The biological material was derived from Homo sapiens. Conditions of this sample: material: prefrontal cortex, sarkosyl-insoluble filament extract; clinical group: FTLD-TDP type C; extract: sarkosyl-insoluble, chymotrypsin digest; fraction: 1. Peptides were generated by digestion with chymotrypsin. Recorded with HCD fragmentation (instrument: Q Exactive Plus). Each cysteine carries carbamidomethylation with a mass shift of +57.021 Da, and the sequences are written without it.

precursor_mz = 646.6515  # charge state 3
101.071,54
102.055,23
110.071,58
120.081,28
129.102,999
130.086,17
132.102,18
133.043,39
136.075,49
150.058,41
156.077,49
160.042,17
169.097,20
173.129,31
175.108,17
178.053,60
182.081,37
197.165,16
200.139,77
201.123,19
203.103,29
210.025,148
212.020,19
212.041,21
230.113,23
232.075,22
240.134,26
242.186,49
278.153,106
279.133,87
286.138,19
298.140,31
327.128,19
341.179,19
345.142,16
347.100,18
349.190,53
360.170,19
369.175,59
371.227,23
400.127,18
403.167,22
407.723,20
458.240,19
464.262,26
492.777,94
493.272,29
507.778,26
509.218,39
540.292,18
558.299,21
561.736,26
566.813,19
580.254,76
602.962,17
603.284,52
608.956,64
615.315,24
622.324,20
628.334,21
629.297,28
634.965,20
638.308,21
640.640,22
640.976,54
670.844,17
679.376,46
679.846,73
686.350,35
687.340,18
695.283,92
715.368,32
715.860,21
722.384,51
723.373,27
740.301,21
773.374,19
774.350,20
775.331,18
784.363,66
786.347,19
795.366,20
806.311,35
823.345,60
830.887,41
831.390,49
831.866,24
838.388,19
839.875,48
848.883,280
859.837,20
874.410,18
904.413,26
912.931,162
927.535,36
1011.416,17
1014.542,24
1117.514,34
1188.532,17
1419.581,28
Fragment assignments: imm. Q 101.071 | imm. E 102.055 | imm. C(cam) 133.043 | y_1 150.058 | b_2 242.186 | y_2 278.153 | internal-TQD-H2O 327.128 | internal-TQD 345.142 | internal-DAC 347.100 | y_3 349.190 | internal-CAK 360.170 | b_3 371.227 | y_7-H2O++ 403.167 | b_8++ 464.262 | b_9++ 507.778 | y_4 509.218 | b_10++ 558.299 | y_10-H2O++ 561.736 | y_5 580.254 | y_16+++ 608.956 | b_11++ 622.324 | precursor-H2O+++ 640.640 | precursor-NH3+++ 640.976 | b_12-H2O++ 670.844 | b_12++ 679.846 | y_6 695.283 | b_13++ 715.368 | y_14++ 784.363 | y_7-NH3 806.311 | y_7 823.345 | b_15++ 830.887 | b_15++ 13C 831.390 | y_15-H2O++ 839.875 | y_15++ 848.883 | y_16-NH3++ 904.413 | y_16++ 912.931 | b_8 927.535 | y_9 1011.416 | b_9 1014.542
Putative peptide: IKELRGTESTQDACAKM, 99%
Modified residues: only the fixed ones
Molecular formula: C78H136N24O29S2
Monoisotopic mass: 1936.9346 Da
Mass error: -1.0 ppm
Explained intensity: 40%
Cleavages seen: 12 of 16
Source protein: Ankyrin repeat and sterile alpha motif domain-containing protein 1B (ANKS1B, Q7Z6G8)
Location: 1072-1088
Taxon: Homo sapiens